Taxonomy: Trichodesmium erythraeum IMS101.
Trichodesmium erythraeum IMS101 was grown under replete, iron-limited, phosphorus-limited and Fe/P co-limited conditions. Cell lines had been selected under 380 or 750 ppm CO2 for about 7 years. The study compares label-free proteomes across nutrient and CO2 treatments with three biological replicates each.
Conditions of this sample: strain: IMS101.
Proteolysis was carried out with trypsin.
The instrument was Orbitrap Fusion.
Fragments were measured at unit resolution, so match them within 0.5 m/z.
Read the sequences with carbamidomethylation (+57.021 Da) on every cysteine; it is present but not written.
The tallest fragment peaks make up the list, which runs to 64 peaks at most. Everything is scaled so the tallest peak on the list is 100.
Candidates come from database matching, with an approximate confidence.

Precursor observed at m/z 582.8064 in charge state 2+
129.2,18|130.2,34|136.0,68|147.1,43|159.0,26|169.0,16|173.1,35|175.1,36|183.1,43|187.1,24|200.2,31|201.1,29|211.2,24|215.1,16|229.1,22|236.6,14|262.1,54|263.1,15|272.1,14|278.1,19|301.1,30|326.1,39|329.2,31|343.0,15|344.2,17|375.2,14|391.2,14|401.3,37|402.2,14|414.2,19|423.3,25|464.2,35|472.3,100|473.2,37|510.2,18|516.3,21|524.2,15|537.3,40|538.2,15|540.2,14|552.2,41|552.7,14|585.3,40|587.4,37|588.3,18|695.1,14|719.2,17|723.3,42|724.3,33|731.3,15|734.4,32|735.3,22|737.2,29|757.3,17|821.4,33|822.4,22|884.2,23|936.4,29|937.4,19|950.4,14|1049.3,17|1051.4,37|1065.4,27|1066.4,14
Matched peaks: 147.1 y1 | 423.3 y3 | 537.3 y4 | 723.3 y5 | 950.4 y7 | 1065.4 y8 | 215.1 b2 | 329.2 b3 | 187.1 a2 | 301.1 a3 | 136.0 immonium Y | 159.0 immonium W | 538.2 y4 isotope | 1066.4 y8 isotope
Interpretation: VDNLWNYIK
Confidence: secure
Mods: none
Chemical formula: C55H81N13O15
Theoretical neutral mass: 1163.5975 Da
Bond coverage: 7 of 8
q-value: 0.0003
Organism: Trichodesmium erythraeum
Order taken from the database: Y7-I8